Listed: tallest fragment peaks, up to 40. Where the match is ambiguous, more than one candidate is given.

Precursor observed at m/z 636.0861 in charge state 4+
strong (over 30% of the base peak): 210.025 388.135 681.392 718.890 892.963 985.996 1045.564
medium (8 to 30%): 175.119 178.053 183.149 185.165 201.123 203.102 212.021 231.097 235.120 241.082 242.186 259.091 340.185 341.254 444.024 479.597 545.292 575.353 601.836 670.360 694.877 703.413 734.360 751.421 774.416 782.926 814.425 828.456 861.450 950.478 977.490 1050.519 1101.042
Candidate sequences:
#1 KLVTEADGYQPHLIAPEQGYRR (very strong, 99%)
PTMs: none | Calculated monoisotopic mass: 2540.3136 Da | Precursor error: +0.7 ppm | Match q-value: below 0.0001 | Precursor neutral mass: 2540.315 Da | Order not shown by the fragments: K1-L2, I14-E17, Q18-R21
Matched peaks:
- y1+, 175.119
- int VT, 201.123
- int TE-CO, 203.102
- int TE, 231.097
- int PH, 235.120
- b2+, 242.186
- y5++, 340.185
- b3+, 341.254
- y12+++, 479.597
- y9++, 545.292
- y10++, 601.836
- y11++, 670.360
- y12++, 718.890
- y19+++, 734.360
- b14-H2O++, 774.416
- y13++, 782.926
- b8+, 814.425
- y15++, 892.963
- y16++, 950.478
- b9+, 977.490
- y17++, 985.996
- y18++, 1050.519
- y19++, 1101.042

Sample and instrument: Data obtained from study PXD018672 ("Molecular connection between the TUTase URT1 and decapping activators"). The sample under study is from Arabidopsis thaliana. Protein cleavage by trypsin.